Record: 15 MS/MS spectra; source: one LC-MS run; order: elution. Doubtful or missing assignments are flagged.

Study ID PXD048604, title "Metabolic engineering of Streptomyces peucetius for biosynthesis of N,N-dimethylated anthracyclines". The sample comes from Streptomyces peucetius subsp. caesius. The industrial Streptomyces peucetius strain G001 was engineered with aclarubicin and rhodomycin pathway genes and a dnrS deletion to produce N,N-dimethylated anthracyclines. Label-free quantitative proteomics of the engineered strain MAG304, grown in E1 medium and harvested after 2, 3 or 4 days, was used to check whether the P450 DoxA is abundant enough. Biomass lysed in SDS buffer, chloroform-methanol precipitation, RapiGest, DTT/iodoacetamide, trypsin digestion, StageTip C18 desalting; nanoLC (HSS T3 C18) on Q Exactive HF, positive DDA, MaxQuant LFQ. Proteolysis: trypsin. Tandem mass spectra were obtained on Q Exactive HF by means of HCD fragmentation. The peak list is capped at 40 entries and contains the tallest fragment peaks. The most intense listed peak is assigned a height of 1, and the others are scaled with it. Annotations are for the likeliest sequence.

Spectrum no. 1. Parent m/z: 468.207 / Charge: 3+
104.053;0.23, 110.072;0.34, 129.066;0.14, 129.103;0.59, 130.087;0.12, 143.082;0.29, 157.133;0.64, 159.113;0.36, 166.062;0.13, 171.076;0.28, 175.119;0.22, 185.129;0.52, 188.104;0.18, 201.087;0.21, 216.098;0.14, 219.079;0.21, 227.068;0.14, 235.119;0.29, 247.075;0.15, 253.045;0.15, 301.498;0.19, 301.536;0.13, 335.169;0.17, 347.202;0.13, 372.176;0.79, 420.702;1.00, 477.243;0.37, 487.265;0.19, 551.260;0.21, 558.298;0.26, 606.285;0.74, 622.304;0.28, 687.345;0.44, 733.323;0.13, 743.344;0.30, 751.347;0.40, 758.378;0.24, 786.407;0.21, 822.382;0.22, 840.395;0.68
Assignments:
  175.119 y1+ +R
  477.243 y4+ +SNT
  606.285 y5+ +E
  743.344 y6+ +H
  372.176 y6++
  840.395 y7+ +P
  420.702 y7++
  216.098 b2+ +NT
  822.382 y7-H2O+
  188.104 a2+
  219.079 internal DM-CO
  235.119 internal PH
  247.075 internal DM
  104.053 imm M
  110.072 imm H
Proposed sequence: NTDMTPHESNTR, very strong

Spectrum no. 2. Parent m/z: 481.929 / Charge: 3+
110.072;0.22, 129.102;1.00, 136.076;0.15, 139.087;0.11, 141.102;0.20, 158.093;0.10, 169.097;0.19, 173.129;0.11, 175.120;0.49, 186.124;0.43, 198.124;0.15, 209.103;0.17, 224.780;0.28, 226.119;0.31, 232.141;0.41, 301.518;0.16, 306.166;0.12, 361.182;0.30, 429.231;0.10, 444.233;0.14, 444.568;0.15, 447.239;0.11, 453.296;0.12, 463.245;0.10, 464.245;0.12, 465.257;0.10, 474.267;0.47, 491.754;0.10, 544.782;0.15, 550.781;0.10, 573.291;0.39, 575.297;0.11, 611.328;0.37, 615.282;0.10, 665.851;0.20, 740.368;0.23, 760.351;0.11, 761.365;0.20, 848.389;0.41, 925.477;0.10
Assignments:
  175.120 y1+ +R
  232.141 y2+ +G
  361.182 y3+ +E
  474.267 y4+ +L
  611.328 y5+ +H
  306.166 y5++
  740.368 y6+ +E
  925.477 y7+ +K(cam)
  463.245 y7++
  491.754 y8++ +G
  573.291 y9++ +Y
  665.851 y11++ +GK
  444.233 y11+++
  158.093 y1-NH3+
  141.102 b3-H2O++
  186.124 internal GK
  110.072 imm H
  136.076 imm Y
  444.568 y11+++ isotope
Proposed sequence: LGKYGK(cam)EHLEGR, weak; LGK(cam)YGKEHLEGR, very weak
Same sequence; the site is what is uncertain.

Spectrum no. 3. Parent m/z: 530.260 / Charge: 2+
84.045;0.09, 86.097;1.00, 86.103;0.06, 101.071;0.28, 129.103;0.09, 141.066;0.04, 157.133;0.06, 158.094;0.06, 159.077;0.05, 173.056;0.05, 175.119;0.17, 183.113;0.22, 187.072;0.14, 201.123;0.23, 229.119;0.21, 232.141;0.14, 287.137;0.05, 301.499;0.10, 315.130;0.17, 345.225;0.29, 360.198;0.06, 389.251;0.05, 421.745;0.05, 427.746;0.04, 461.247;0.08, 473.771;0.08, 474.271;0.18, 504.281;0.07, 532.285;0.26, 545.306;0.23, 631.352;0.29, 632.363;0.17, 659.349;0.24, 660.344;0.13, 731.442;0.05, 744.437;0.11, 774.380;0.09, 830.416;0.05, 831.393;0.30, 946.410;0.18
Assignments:
  175.119 y1+ +R
  232.141 y2+ +G
  345.225 y3+ +L
  474.271 y4+ +E
  545.306 y5+ +A
  659.349 y6+ +N
  774.380 y7+ +N(deam)
  831.393 y8+ +G
  229.119 b2+ +LD
  158.094 y1-NH3+
  201.123 a2+
  173.056 internal DG
  315.130 internal NAE
  84.045 imm E-H2O
  86.097 imm L/I
Proposed sequence: LDGN(deam)NAELGR, moderate; LDGNN(deam)AELGR, very weak
Same sequence; the site is what is uncertain.

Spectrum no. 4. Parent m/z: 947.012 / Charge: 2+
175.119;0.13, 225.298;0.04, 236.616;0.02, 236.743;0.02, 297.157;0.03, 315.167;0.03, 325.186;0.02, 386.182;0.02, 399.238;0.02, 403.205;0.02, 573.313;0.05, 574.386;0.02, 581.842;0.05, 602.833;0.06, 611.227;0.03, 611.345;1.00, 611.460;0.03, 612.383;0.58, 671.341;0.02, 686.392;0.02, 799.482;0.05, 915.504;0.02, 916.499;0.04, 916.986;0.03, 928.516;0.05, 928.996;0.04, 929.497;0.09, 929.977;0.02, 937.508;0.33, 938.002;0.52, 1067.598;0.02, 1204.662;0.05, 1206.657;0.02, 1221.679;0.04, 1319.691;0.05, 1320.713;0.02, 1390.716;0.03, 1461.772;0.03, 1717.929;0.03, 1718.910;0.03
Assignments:
  175.119 y1+ +R
  403.205 y3+ +NN
  573.313 y5+ +GI
  686.392 y6+ +L
  799.482 y7+ +I
  928.516 y8+ +E
  1221.679 y10+ +HR
  611.345 y10++
  315.167 b4+
  671.341 b8+
  1319.691 b13+
  1717.929 b17+
  386.182 y3-NH3+
  1067.598 y9-NH3+
  1204.662 y10-NH3+
  602.833 y10-NH3++
  1390.716 y12-NH3+
  1461.772 y13-NH3+
  1718.910 y16-NH3+
  297.157 b4-H2O+
  937.508 precursor-H2O++
  938.002 precursor-NH3++
  399.238 internal REI
Proposed sequence: VGASVAADHREILGINNR via the M+1 peak, strong

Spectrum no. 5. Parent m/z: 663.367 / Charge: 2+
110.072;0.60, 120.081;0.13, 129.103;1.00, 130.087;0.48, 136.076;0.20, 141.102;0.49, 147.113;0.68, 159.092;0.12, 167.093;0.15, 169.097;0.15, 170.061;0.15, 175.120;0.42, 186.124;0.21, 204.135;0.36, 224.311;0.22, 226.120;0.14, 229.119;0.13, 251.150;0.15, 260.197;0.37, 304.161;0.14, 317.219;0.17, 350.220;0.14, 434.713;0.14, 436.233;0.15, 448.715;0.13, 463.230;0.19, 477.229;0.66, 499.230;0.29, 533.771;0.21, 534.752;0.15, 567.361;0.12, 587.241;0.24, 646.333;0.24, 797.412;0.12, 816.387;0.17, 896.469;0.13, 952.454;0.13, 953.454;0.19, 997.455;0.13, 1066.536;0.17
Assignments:
  147.113 y1+ +K
  260.197 y2+ +I
  567.361 y4+ +H(cam)L
  797.412 y6+ +DD
  186.124 b2+ +KG
  953.454 b8+
  477.229 b8++
  1066.536 b9+ +L
  533.771 b9++
  129.103 y1-H2O+
  130.087 y1-NH3+
  169.097 b2-NH3+
  110.072 imm H
  120.081 imm F
Proposed sequence: KGPFVDDH(cam)LIK, weak; KGPFVD(cam)DHLIK, very weak; KGPFVDD(cam)HLIK, very weak
Same sequence; the site is what is uncertain.

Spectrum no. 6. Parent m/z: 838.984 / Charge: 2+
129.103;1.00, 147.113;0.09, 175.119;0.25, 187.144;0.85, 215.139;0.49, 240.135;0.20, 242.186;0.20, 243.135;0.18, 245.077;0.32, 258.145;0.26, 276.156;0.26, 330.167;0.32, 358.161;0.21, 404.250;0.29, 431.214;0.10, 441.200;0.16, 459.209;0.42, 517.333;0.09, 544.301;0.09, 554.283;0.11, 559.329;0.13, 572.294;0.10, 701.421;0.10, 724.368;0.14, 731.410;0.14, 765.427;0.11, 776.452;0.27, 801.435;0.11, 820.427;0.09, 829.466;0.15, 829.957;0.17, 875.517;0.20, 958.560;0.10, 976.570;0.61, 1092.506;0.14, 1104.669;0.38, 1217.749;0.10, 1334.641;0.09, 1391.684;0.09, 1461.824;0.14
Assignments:
  147.113 y1+ +K
  276.156 y2+ +E
  404.250 y3+ +K
  517.333 y4+ +I
  776.452 y7+ +SAT
  875.517 y8+ +V
  976.570 y9+ +T
  1104.669 y10+ +K
  1217.749 y11+ +L
  1461.824 y13+ +DE
  731.410 y13++
  215.139 b2+ +TI
  330.167 b3+ +D
  459.209 b4+ +E
  572.294 b5+ +L
  801.435 b7+ +KT
  765.427 b14++
  129.103 y1-H2O+
  258.145 y2-H2O+
  958.560 y9-H2O+
  441.200 b4-H2O+
  554.283 b5-H2O+
  187.144 a2+
  431.214 a4+
  544.301 a5+
  829.466 precursor-H2O++
  829.957 precursor-NH3++
  242.186 internal LK
  243.135 internal EL
  245.077 internal DE
  358.161 internal IDE
Proposed sequence: TIDELKTVSATIKEK via the M+1 peak, very strong

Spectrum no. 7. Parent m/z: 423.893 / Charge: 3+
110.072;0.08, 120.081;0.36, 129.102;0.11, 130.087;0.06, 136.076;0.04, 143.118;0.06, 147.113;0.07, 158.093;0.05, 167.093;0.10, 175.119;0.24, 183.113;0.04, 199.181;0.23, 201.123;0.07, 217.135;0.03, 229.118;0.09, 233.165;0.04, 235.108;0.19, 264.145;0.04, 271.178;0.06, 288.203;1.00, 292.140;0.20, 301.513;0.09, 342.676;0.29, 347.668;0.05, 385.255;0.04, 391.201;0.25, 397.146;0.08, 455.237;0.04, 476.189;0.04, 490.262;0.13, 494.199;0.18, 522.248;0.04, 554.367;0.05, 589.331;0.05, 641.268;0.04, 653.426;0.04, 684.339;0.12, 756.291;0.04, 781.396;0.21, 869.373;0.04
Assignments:
  175.119 y1+ +R
  288.203 y2+ +L
  490.262 y4+ +SD
  684.339 y5+ +H(cam)
  342.676 y5++
  781.396 y6+ +P
  391.201 y6++
  522.248 y8++ +DF
  158.093 y1-NH3+
  271.178 y2-NH3+
  199.181 a2+
  201.123 internal LD-CO
  229.118 internal LD
  264.145 internal PH(cam)-CO
  292.140 internal PH(cam)
  397.146 internal H(cam)SD
  494.199 internal PH(cam)SD
  110.072 imm H
  120.081 imm F
Proposed sequence: ILDFPH(cam)SDLR, moderate

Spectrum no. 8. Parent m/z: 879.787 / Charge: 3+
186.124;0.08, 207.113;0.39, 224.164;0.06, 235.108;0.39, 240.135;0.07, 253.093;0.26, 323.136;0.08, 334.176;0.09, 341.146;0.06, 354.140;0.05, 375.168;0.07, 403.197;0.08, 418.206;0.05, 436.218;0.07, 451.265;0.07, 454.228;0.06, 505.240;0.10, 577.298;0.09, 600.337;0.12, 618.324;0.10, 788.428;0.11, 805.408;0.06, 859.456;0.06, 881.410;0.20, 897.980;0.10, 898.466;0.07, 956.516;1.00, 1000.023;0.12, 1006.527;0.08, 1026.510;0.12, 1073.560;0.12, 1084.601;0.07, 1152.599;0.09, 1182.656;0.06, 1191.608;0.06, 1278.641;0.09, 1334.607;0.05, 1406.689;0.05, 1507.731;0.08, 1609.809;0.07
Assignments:
  418.206 y4+
  505.240 y5+ +S
  618.324 y6+ +L
  788.428 y8+ +GI
  859.456 y9+ +A
  956.516 y10+ +P
  1084.601 y11+ +K
  1609.809 y16+
  805.408 y16++
  897.980 y17++ +K(cam)
  1000.023 y19++ +GF
  1073.560 y20++ +F
  1152.599 y22++ +SA
  235.108 b2+ +AY
  334.176 b3+ +V
  403.197 b4-H2O+
  207.113 a2+
  341.146 internal PDQ
Proposed sequence: AYVSAFGFK(cam)GPDQQKPAGILSGGER, weak; AYVSAFGFKGPDQQK(cam)PAGILSGGER, very weak; AYVSAFGFKGPD(cam)QQKPAGILSGGER, very weak
Same sequence; the site is what is uncertain.

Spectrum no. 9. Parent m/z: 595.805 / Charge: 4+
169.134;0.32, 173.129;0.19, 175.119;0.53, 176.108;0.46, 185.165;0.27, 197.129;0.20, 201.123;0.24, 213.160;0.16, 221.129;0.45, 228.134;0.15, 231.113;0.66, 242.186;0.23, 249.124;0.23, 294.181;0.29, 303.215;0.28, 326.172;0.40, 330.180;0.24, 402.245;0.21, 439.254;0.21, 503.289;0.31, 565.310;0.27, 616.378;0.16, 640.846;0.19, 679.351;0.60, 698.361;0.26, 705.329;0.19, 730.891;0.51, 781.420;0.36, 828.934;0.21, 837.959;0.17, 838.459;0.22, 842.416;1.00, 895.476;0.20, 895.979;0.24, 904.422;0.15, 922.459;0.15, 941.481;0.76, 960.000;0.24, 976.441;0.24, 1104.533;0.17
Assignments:
  175.119 y1+ +R
  303.215 y2+ +K
  503.289 y4+ +AE
  616.378 y5+ +L
  730.891 y12++
  781.420 y13++ +T
  837.959 y14++ +I
  895.476 y15++ +D
  960.000 y16++ +E
  838.459 y14++ isotope
  895.979 y15++ isotope
Proposed sequence: TGDSVEDITPERGYELLAEKR via the M+2 peak, strong

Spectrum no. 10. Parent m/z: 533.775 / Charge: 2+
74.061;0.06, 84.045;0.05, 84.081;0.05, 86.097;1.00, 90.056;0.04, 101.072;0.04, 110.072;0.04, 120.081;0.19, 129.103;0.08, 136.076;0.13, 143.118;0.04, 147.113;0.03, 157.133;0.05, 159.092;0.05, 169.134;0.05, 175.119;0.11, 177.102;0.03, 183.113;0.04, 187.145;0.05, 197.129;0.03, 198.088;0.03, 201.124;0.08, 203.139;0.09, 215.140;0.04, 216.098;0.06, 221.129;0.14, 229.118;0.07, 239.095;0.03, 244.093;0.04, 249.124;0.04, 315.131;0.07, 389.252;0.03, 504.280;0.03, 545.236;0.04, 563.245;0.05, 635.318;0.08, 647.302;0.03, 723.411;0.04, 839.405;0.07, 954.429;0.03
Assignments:
  90.056 y1+ +A
  203.139 y2+ +L
  249.124 b2+ +TF
  563.245 b5+ +N(deam)QA
  545.236 b5-H2O+
  74.061 a1+
  221.129 a2+
  183.113 internal LS-H2O
  187.145 internal TL-CO
  197.129 internal TL-H2O
  201.124 internal LS
  215.140 internal TL
  216.098 internal N(deam)Q-CO
  244.093 internal N(deam)Q
  315.131 internal N(deam)QA
  84.045 imm Q-NH3
  86.097 imm L/I
  101.072 imm Q
  120.081 imm F
Proposed sequence: TFN(deam)QALSTLA, weak; TFNQ(deam)ALSTLA, very weak
Same sequence; the site is what is uncertain.

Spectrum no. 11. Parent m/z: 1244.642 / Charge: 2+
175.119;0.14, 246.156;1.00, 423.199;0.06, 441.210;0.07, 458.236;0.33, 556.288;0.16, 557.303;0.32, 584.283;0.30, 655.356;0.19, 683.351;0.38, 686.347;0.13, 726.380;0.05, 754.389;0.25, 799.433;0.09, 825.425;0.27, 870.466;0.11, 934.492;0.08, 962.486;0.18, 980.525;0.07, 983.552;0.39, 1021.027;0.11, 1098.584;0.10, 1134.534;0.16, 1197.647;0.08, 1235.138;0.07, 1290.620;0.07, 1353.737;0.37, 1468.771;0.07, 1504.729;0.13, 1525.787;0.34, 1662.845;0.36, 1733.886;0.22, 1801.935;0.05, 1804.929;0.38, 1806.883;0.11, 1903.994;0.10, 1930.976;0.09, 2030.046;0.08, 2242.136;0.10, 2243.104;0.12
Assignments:
  175.119 y1+ +R
  246.156 y2+ +A
  458.236 y4+ +PD
  557.303 y5+ +V
  686.347 y6+ +E
  799.433 y7+ +I
  870.466 y8+ +A
  983.552 y9+ +L
  1098.584 y10+ +D
  1197.647 y11+ +V
  1353.737 y13+ +GV
  1468.771 y14+ +D
  1525.787 y15+ +G
  1662.845 y16+ +H
  1733.886 y17+ +A
  1804.929 y18+ +A
  1903.994 y19+ +V
  1021.027 y20++ +H
  584.283 b5+
  683.351 b6+ +V
  754.389 b7+ +A
  825.425 b8+ +A
  962.486 b9+ +H
  1134.534 b11+ +GD
  1290.620 b13+ +GV
  1504.729 b15+ +VD
  1801.935 b18+ +LAI
  1930.976 b19+ +E
  2030.046 b20+ +V
  2242.136 b22+ +PD
  441.210 y4-NH3+
  726.380 y14-NH3++
  556.288 a5+
  655.356 a6+
  934.492 a9+
  1235.138 precursor-H2O++
  423.199 internal ADHV
Proposed sequence: FLADHVAAHGDGVVDLAIEVPDAR via the M+1 peak, very strong

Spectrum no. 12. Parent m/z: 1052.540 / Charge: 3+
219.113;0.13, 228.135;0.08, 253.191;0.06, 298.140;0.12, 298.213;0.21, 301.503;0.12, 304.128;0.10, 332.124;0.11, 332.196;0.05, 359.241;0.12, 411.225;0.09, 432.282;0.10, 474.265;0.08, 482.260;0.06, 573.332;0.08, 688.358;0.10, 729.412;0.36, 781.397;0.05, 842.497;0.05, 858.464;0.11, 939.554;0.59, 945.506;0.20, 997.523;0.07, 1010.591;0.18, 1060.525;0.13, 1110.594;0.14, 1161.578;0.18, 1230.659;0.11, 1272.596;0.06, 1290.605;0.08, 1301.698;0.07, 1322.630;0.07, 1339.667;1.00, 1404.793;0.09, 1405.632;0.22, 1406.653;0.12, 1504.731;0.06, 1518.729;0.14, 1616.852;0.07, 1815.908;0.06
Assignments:
  432.282 y4+
  729.412 y7+ +PAE
  842.497 y8+ +L
  939.554 y9+ +P
  1010.591 y10+ +A
  1230.659 y12+ +GY
  1301.698 y13+ +A
  1616.852 y16+ +LSD
  858.464 y17++ +V
  219.113 b2+ +AF
  332.196 b3+ +L
  781.397 b7+
  1504.731 b29++
  298.140 internal PAE
  411.225 internal LPAE
  482.260 internal PAEIA
Proposed sequence: AFLNYTASEEGQKVLSDAGYAPLPAEIATK via the M+1 peak, strong

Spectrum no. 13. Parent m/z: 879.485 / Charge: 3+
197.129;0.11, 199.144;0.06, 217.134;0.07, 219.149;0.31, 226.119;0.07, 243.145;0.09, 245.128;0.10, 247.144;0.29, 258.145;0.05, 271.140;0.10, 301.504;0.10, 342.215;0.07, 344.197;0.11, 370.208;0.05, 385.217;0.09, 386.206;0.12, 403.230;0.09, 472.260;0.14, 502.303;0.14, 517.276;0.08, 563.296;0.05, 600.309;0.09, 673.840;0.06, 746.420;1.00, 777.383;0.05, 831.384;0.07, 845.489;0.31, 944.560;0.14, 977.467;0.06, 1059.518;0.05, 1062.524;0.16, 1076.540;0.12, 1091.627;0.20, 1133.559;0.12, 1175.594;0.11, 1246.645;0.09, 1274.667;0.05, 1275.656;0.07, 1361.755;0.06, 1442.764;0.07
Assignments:
  403.230 y3+ +QQK
  502.303 y4+ +V
  746.420 y6+ +PF
  845.489 y7+ +V
  944.560 y8+ +V
  1091.627 y9+ +F
  1361.755 y13+
  247.144 b2+ +VF
  977.467 b9+
  1076.540 b10+ +V
  1175.594 b11+ +V
  1274.667 b12+ +V
  258.145 y2-NH3+
  385.217 y3-H2O+
  386.206 y3-NH3+
  1059.518 b10-NH3+
  219.149 a2+
  197.129 internal VP
  199.144 internal VV
  217.134 internal PF-CO
  245.128 internal PF
  271.140 internal VGGG
  344.197 internal VPF
Proposed sequence: VFTDNSGQKVVVGGGVFVVPFVQQK via the M+1 peak, strong

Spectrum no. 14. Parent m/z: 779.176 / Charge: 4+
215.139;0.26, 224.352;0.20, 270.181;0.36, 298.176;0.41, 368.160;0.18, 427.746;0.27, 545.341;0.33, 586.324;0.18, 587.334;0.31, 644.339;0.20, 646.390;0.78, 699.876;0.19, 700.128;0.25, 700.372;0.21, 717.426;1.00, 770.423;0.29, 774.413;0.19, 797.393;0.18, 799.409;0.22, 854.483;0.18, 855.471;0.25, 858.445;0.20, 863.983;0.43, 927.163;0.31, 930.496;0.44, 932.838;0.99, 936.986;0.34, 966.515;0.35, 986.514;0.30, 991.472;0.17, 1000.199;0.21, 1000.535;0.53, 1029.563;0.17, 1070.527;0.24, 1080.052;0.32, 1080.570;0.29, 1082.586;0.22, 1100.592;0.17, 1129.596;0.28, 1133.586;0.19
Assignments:
  545.341 y5+
  646.390 y6+ +T
  717.426 y7+ +A
  854.483 y8+ +H
  427.746 y8++
  1082.586 y10+ +EV
  863.983 y15++
  932.838 y24+++
  699.876 y24++++
  966.515 y25+++ +T
  1000.199 y26+++ +T
  215.139 b2+ +LT
  1080.052 b18++
  1129.596 b19++ +V
  855.471 y15-NH3++
  298.176 b3-H2O+
  774.413 precursor-NH3++++
  700.128 y24++++ isotope
  1000.535 y26+++ isotope
Proposed sequence: LTTPYIDRNPVDLFRLDEVHATGSLLR via the M+2 peak, strong

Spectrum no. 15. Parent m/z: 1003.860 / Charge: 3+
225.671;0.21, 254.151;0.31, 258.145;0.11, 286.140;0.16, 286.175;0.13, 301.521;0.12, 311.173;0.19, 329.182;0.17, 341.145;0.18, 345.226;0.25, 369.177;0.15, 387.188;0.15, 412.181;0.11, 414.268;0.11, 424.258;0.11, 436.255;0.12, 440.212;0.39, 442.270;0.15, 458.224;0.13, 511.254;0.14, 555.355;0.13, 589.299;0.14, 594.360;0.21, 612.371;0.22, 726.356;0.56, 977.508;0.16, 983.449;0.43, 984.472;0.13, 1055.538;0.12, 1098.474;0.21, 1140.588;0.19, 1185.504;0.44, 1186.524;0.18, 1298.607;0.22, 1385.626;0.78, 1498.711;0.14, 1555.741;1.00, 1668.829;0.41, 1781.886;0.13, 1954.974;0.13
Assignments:
  345.226 y3+ +VAR
  589.299 y5+ +ED
  726.356 y6+ +H
  983.449 y9+ +AAD
  1098.474 y10+ +D
  1185.504 y11+ +S
  1298.607 y12+ +L
  1385.626 y13+ +S
  1498.711 y14+ +I
  1555.741 y15+ +G
  1668.829 y16+ +I
  1781.886 y17+ +L
  977.508 y19++ +TA
  1055.538 y21++ +GV
  1140.588 y23++ +GL
  387.188 b4+
  458.224 b5+ +A
  286.140 y5-H2O++
  412.181 y7-H2O++
  254.151 b3-H2O+
  369.177 b4-H2O+
  440.212 b5-H2O+
  511.254 b6-H2O+
  258.145 internal SLG
  286.175 internal TAL
  329.182 internal ASLG
Proposed sequence: ATVDAASLGLGVTALIGISLSDAADHEDVAR via the M+1 peak, very strong